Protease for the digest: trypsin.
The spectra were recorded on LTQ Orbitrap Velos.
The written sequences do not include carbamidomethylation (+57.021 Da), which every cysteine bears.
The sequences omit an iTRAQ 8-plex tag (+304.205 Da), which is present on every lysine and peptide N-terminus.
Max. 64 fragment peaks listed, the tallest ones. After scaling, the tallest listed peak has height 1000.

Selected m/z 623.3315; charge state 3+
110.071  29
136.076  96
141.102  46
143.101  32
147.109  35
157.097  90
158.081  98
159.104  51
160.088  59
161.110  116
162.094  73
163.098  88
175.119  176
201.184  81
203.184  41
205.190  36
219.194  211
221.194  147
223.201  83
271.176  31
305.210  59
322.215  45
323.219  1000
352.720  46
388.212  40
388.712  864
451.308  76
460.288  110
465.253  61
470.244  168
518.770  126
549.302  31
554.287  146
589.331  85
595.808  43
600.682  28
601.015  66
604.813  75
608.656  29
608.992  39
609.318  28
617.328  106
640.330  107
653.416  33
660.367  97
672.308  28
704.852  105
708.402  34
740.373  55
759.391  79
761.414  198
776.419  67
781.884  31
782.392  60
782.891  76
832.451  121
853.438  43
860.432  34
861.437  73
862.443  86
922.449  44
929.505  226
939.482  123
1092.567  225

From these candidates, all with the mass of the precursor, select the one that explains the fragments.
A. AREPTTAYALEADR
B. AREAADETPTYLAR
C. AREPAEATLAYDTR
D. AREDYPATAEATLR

The peptide is AREDYPATAEATLR (D). Matching the b and y ions to the spectrum gives 1 for A, 1 for B, 1 for C and 19 for D.

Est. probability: 99%
Matched peaks: 136.076 -> imm Y | 175.119 -> y1 | 271.176 -> y2-NH3 | 305.210 -> cleaved tag | 388.712 -> b4^2 | 460.288 -> y4 | 465.253 -> y9^2 | 470.244 -> b5^2 | 518.770 -> b6^2 | 554.287 -> b7^2 | 589.331 -> y5 | 595.808 -> b8-H2O^2 | 604.813 -> b8^2 | 617.328 -> parent-H2O^3 | 640.330 -> b9^2 | 660.367 -> y6 | 704.852 -> b10^2 | 740.373 -> b11^2 | 759.391 -> b4-NH3 | 761.414 -> y7 | 776.419 -> b4 | 781.884 -> b12-H2O^2 | 832.451 -> y8 | 922.449 -> b5-NH3 | 929.505 -> y9 | 939.482 -> b5 | 1092.567 -> y10